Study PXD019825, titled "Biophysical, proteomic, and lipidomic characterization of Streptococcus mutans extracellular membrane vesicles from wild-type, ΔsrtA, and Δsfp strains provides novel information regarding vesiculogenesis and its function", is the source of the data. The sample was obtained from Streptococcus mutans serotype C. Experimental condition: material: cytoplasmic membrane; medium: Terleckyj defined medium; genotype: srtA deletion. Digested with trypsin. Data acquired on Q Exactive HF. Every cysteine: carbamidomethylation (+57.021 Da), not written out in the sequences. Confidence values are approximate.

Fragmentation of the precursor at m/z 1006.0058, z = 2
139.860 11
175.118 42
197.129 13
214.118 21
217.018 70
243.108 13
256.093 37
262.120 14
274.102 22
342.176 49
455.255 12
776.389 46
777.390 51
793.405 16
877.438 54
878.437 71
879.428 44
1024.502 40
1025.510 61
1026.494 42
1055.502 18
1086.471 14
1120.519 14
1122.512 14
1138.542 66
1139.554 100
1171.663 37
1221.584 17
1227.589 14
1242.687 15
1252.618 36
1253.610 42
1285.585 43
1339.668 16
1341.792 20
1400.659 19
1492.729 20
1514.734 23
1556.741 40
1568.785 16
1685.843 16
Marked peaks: 1055.502 (y(9)+); 1285.585 (y(11)+ +TE); 1556.741 (y(14)+ +GTL); 214.118 (b(2)+ +VN); 342.176 (b(3)+ +Q); 455.255 (b(4)+ +I); 1221.584 (y(11)-CH4SO+)
Candidates:
1. VNQIGTLTETFEAIEM[+15.9949]AK (90%)
Modifications: oxidation on M16
Mass error: -0.5 ppm
Cleavages seen: 5 of 17
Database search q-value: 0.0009
Protein: Enolase (eno, Q8DTS9)
Residues: 342-359
Precursor neutral mass: 2009.997 Da